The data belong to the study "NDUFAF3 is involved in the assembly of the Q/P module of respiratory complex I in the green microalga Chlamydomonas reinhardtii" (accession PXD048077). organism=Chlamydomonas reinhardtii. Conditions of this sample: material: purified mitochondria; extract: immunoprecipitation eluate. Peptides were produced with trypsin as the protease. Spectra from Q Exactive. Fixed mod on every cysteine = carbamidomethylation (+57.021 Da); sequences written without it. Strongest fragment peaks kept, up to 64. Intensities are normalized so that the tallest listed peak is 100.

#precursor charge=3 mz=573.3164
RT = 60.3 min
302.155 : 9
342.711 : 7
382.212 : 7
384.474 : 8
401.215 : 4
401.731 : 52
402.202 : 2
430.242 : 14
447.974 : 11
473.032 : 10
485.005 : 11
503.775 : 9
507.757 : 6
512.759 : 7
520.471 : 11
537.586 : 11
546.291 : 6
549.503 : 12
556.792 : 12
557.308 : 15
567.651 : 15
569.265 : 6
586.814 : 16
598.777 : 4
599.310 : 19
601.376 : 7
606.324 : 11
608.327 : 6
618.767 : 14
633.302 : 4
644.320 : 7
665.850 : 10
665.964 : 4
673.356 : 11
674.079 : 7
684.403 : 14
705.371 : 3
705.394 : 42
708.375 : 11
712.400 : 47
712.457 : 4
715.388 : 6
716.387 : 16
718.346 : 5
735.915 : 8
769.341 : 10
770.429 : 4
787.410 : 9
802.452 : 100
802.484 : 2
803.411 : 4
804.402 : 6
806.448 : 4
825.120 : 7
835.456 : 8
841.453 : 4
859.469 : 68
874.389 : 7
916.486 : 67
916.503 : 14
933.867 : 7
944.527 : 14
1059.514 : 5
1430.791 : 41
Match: IAREEIFGPVQSIMK (confidence 0.90)
Elemental formula: C77H128N20O22S | Theoretical neutral mass: 1716.9233 Da | Mass error: +2.4 ppm | Share of listed intensity explained: 50% | Cleavages seen: 6 of 14 | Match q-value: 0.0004 | Precursor neutral mass: 1716.927 Da | Stretches of unproven order: I1-E5, Q11-K15
Labelled peaks:
302.155 : 9 [?]
342.711 : 7 [?]
382.212 : 7 [GPVQ internal]
384.474 : 8 [?]
401.215 : 4 [?]
401.731 : 52 [y7++]
402.202 : 2 [?]
430.242 : 14 [b7++]
447.974 : 11 [?]
473.032 : 10 [?]
485.005 : 11 [?]
503.775 : 9 [y9++]
507.757 : 6 [?]
512.759 : 7 [?]
520.471 : 11 [?]
537.586 : 11 [?]
546.291 : 6 [?]
549.503 : 12 [?]
556.792 : 12 [?]
557.308 : 15 [?]
567.651 : 15 [?]
569.265 : 6 [?]
586.814 : 16 [?]
598.777 : 4 [?]
599.310 : 19 [b5]
601.376 : 7 [?]
606.324 : 11 [y5]
608.327 : 6 [?]
618.767 : 14 [?]
633.302 : 4 [?]
644.320 : 7 [?]
665.850 : 10 [?]
665.964 : 4 [?]
673.356 : 11 [?]
674.079 : 7 [?]
684.403 : 14 [a6]
705.371 : 3 [?]
705.394 : 42 [y6]
708.375 : 11 [?]
712.400 : 47 [b6]
712.457 : 4 [?]
715.388 : 6 [?]
716.387 : 16 [?]
718.346 : 5 [?]
735.915 : 8 [?]
769.341 : 10 [?]
770.429 : 4 [?]
787.410 : 9 [?]
802.452 : 100 [y7]
802.484 : 2 [?]
803.411 : 4 [?]
804.402 : 6 [?]
806.448 : 4 [?]
825.120 : 7 [?]
835.456 : 8 [?]
841.453 : 4 [b7-H2O]
859.469 : 68 [b7]
874.389 : 7 [?]
916.486 : 67 [b8]
916.503 : 14 [?]
933.867 : 7 [?]
944.527 : 14 [?]
1059.514 : 5 [?]
1430.791 : 41 [?]